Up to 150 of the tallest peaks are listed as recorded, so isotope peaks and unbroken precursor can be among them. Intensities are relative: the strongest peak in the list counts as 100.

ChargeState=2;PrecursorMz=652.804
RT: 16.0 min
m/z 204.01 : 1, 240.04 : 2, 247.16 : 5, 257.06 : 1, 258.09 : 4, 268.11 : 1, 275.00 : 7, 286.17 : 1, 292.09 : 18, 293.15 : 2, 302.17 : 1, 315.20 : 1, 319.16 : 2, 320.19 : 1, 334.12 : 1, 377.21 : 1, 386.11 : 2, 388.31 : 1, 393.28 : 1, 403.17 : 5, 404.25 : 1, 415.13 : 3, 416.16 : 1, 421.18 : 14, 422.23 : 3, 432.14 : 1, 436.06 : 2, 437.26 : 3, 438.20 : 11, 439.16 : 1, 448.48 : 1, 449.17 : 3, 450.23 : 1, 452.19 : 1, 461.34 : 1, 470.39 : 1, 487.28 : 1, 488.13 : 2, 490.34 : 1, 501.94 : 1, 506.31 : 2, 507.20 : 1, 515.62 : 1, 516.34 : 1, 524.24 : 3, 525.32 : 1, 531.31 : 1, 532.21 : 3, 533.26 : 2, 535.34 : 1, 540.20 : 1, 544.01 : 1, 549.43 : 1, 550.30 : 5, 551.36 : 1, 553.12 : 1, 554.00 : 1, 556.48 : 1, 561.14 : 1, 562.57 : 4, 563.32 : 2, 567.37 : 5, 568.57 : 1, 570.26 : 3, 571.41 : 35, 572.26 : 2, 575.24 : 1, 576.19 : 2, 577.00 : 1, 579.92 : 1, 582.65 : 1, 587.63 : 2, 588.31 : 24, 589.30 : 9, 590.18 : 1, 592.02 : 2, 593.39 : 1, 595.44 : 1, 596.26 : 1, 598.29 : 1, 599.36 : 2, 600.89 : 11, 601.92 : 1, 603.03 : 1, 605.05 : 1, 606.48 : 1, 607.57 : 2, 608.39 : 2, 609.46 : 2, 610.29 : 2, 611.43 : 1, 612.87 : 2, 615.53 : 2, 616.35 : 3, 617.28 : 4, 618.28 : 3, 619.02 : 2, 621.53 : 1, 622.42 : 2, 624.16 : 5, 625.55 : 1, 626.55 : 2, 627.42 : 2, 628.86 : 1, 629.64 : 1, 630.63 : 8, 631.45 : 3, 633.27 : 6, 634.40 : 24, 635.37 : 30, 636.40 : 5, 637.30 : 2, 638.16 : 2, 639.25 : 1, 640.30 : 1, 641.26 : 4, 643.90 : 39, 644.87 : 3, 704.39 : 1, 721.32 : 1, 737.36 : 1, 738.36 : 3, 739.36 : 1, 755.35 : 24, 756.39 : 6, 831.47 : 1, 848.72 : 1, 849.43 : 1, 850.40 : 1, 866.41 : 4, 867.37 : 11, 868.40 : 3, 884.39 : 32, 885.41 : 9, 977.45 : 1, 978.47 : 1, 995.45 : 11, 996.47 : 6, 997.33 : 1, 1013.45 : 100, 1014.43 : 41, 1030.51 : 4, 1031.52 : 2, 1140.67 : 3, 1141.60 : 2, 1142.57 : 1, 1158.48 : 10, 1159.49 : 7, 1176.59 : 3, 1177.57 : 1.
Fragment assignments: 258.09: y2-NH3, 292.09: b2, 403.17: b3-H2O, 421.18: b3, 422.23: b3 isotope, 438.20: y3, 439.16: y3 isotope, 532.21: b4-H2O, 567.37: y4, 568.57: y4 isotope, 571.41: y9²⁺, 633.27: b5-H2O, 634.40: b5-NH3, 643.90: parent-H2O²⁺, 755.35: y6, 756.39: y6 isotope, 866.41: y7-H2O, 867.37: b7, 868.40: b7 isotope, 884.39: y7, 885.41: y7 isotope, 995.45: y8-H2O, 1013.45: y8, 1014.43: y8 isotope, 1030.51: b8, 1031.52: b8 isotope, 1158.48: b9, 1159.49: b9 isotope
Call: YKEETSEYQK - 99%
Mods: none; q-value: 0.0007; Source protein: DNA-directed RNA polymerase subunit beta (rpoB, A0A1M5ZRY5); Position in protein: 626-635; Residues the ladder does not order: T5-S6

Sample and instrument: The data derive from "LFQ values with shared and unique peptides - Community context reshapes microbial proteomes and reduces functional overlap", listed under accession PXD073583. Sample conditions: medium: YCFA medium. The digestion used trypsin. Acquired with CID fragmentation. Fragments were measured at unit resolution, so match them within 0.5 m/z.